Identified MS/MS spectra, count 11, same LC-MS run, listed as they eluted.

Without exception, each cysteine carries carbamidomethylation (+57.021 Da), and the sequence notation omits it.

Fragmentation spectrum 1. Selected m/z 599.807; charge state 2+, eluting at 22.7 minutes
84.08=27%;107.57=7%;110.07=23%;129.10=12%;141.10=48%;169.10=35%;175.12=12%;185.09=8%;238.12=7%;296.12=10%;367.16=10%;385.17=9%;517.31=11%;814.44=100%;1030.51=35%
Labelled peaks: 175.12: y1 | 517.31: y5 | 814.44: y8 | 1030.51: y10 | 169.10: b2 | 385.17: b4 | 238.12: b3-H2O | 367.16: b4-H2O | 141.10: a2 | 185.09: int PS
Candidate peptides:
  APSEPAETIAGR - 90%
Calculated monoisotopic mass: 1197.5990 Da | Intensity explained: 78% | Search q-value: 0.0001

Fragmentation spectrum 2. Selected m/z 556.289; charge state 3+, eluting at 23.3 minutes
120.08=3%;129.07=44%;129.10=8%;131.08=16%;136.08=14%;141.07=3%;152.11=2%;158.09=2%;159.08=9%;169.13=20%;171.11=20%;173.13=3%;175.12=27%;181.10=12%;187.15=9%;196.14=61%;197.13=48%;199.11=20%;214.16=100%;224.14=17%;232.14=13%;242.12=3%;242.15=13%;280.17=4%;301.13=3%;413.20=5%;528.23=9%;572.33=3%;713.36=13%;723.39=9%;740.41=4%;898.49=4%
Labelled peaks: 175.12: y1 | 572.33: y5 | 740.41: y7 | 898.49: y9 | 713.36: y14 2+ | 242.15: b2 | 158.09: y1-NH3 | 723.39: y7-NH3 | 224.14: b2-H2O | 214.16: a2 | 242.12: int PGS | 413.20: int PTVD | 528.23: int PTVDD
Candidate peptides:
  QIPTVDDSAPAPGSRR - 90%
Calculated monoisotopic mass: 1665.8434 Da | Intensity explained: 40% | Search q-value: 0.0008

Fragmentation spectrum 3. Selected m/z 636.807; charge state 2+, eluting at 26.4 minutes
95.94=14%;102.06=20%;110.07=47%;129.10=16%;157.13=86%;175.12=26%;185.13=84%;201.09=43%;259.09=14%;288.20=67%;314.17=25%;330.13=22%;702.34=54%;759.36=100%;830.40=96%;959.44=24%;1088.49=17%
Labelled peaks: 175.12: y1 | 288.20: y2 | 702.34: y6 | 759.36: y7 | 830.40: y8 | 959.44: y9 | 1088.49: y10 | 185.13: b2 | 314.17: b3 | 157.13: a2 | 201.09: int AE | 259.09: int EE | 330.13: int AEE | 102.06: imm. E
Candidate peptides:
  LAEEAGPDSDLR - 99%
Calculated monoisotopic mass: 1271.5994 Da | Intensity explained: 90% | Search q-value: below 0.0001

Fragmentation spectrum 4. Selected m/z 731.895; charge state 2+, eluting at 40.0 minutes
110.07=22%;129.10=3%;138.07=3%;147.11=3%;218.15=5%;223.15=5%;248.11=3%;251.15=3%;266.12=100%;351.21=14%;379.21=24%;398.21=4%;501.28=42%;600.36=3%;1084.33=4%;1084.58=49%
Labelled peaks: 147.11: y1 | 218.15: y2 | 501.28: y4 | 600.36: y5 | 1084.58: y10 | 266.12: b3 | 379.21: b4 | 129.10: y1-H2O | 248.11: b3-H2O | 351.21: a4 | 223.15: int HI-CO | 251.15: int HI | 398.21: int PTAQ | 110.07: imm. H
Candidate peptides:
  AGHIPTAQSVPWAK - 90%
Calculated monoisotopic mass: 1461.7728 Da | Intensity explained: 98% | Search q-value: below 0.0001

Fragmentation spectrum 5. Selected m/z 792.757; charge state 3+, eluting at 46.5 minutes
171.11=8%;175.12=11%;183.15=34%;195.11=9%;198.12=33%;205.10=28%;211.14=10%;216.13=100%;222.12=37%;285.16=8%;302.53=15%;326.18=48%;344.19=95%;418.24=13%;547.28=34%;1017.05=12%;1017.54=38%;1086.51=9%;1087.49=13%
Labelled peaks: 175.12: y1 | 418.24: y4 | 547.28: y5 | 1086.51: y10 | 216.13: b2 | 344.19: b3 | 198.12: b2-H2O | 326.18: b3-H2O | 171.11: int LG | 183.15: int PI-CO | 195.11: int PP | 211.14: int PI
Candidate peptides:
  SKQPPIIAELGRPETPDETAAR - 90%
Calculated monoisotopic mass: 2375.2445 Da | Intensity explained: 73% | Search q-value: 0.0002

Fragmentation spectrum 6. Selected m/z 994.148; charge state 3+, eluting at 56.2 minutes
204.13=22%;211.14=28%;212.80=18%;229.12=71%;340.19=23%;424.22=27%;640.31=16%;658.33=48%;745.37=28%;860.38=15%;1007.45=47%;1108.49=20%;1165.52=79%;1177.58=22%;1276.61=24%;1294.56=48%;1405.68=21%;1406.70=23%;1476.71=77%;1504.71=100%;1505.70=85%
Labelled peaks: 204.13: y2 | 424.22: y4 | 658.33: y6 | 745.37: y7 | 860.38: y8 | 1007.45: y9 | 1108.49: y10 | 1165.52: y11 | 1294.56: y12 | 1504.71: y14 | 229.12: b2 | 1177.58: b11 | 1405.68: b13 | 1476.71: b14 | 211.14: int PI | 340.19: int PIE
Candidate peptides:
  VEITAHNHGFAVEAPIEGTFDSPHGYGK - 90%
Calculated monoisotopic mass: 2979.4151 Da | Intensity explained: 80% | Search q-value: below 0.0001

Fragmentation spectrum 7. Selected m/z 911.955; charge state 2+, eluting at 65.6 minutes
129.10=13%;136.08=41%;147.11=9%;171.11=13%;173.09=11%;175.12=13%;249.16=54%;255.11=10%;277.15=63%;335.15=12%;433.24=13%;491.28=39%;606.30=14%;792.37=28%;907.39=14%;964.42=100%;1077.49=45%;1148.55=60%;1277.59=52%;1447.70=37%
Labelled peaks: 175.12: y1 | 491.28: y4 | 606.30: y5 | 792.37: y7 | 907.39: y8 | 964.42: y9 | 1077.49: y10 | 1148.55: y11 | 1277.59: y12 | 1447.70: y14 | 277.15: b2 | 433.24: b4 | 249.16: a2 | 171.11: int GL | 136.08: imm. Y
Candidate peptides:
  LYVGLEAIGDADDKGMR - 99%
Calculated monoisotopic mass: 1821.8931 Da | Intensity explained: 91% | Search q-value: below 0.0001

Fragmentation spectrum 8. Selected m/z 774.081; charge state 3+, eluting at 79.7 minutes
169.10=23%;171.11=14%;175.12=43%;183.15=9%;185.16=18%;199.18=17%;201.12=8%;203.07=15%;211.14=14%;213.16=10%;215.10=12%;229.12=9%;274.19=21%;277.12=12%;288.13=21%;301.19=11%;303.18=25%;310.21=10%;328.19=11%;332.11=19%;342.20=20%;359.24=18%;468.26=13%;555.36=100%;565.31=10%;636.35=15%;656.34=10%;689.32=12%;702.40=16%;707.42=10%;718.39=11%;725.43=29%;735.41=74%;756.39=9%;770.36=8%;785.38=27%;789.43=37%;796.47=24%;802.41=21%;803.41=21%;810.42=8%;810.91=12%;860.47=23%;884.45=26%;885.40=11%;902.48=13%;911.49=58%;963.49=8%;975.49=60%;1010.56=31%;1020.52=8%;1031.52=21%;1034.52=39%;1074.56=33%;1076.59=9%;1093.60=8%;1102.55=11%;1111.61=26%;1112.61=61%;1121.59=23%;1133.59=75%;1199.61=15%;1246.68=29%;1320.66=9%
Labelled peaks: 175.12: y1 | 274.19: y2 | 555.36: y5 | 702.40: y6 | 789.43: y7 | 860.47: y8 | 975.49: y9 | 1074.56: y10 | 911.49: y17 2+ | 171.11: b2 | 636.35: b6 | 735.41: b7 | 1034.52: b10 | 1133.59: b11 | 1246.68: b12 | 725.43: y7-CH4SO | 796.47: y8-CH4SO | 1010.56: y10-CH4SO | 718.39: b7-NH3 | 902.48: b9-NH3 | 707.42: a7 | 169.10: int PA | 185.16: int VI-CO | 203.07: int SD | 213.16: int VI | 215.10: int DV | 328.19: int DVI
Candidate peptides:
  GITNLHVPSDVIVDASM(+15.99)PALVR - 99%
Calculated monoisotopic mass: 2319.2257 Da | Intensity explained: 59% | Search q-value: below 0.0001

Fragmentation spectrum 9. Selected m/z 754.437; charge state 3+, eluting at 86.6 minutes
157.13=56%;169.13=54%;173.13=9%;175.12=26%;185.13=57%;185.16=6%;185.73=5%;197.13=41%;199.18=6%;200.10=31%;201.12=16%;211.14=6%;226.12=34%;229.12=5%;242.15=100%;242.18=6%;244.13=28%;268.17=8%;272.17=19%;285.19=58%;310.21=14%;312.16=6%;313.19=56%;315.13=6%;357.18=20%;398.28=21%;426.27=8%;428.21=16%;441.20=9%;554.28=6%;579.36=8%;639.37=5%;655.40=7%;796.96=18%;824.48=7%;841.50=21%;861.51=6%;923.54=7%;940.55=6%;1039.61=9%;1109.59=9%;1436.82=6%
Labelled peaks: 175.12: y1 | 272.17: y2 | 655.40: y5 | 841.50: y7 | 796.96: y14 2+ | 185.13: b2 | 242.15: b3 | 313.19: b4 | 426.27: b5 | 1109.59: b11 | 824.48: y7-NH3 | 923.54: y8-NH3 | 157.13: a2 | 285.19: a4 | 398.28: a5 | 169.13: int PV-CO | 197.13: int PV | 200.10: int AGA | 201.12: int LD-CO | 229.12: int LD | 244.13: int DK | 312.16: int PVD | 357.18: int GALD | 441.20: int PVDE | 554.28: int PVDEI
Candidate peptides:
  LAGALDKPVDEIVVSVLNRPR - 99%
Calculated monoisotopic mass: 2260.2903 Da | Intensity explained: 82% | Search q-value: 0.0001

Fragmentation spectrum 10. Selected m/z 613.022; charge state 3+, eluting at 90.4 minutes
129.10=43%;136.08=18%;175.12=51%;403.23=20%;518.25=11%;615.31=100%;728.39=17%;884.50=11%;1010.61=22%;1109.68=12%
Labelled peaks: 175.12: y1 | 403.23: y3 | 518.25: y4 | 615.31: y5 | 728.39: y6 | 1010.61: b10 | 1109.68: b11
Candidate peptides:
  IKLVFPPASGVLPDLDR - 90%
Calculated monoisotopic mass: 1836.0509 Da | Intensity explained: 76% | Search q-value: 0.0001

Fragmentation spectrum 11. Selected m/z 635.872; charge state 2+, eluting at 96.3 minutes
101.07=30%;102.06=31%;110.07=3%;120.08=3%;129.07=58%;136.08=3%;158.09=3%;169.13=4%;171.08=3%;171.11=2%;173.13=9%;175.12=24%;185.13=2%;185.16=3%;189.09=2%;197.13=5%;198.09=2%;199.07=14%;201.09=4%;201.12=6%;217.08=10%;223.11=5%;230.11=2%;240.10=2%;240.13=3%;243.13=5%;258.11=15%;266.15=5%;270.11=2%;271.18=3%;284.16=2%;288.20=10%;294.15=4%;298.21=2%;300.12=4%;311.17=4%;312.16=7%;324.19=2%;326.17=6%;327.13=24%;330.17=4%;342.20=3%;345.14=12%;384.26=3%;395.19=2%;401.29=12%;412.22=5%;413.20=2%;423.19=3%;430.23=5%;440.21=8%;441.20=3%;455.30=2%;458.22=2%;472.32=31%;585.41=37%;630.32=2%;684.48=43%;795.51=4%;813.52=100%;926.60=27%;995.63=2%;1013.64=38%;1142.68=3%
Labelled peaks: 175.12: y1 | 288.20: y2 | 401.29: y3 | 472.32: y4 | 585.41: y5 | 684.48: y6 | 813.52: y7 | 926.60: y8 | 1013.64: y9 | 1142.68: y10 | 129.07: b2 | 258.11: b3 | 345.14: b4 | 458.22: b5 | 158.09: y1-NH3 | 271.18: y2-NH3 | 384.26: y3-NH3 | 455.30: y4-NH3 | 795.51: y7-H2O | 995.63: y9-H2O | 240.10: b3-H2O | 327.13: b4-H2O | 440.21: b5-H2O | 101.07: a2 | 230.11: a3 | 430.23: a5 | 173.13: int SI-CO | 185.13: int LA | 189.09: int ES-CO | 199.07: int ES-H2O | 201.09: int AE | 201.12: int SI | 217.08: int ES | 243.13: int IE | 298.21: int LAL | 312.16: int ESI-H2O | 324.19: int IEV-H2O | 330.17: int ESI | 342.20: int IEV | 102.06: imm. E
Candidate peptides:
  GAESIEVLALLR - 99%
Calculated monoisotopic mass: 1269.7293 Da | Intensity explained: 88% | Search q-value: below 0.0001

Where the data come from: The sample originates from Microbacterium sp. Recorded for this sample: strain: HG3. Proteolysis was carried out with trypsin. Acquisition was done on Q Exactive HF.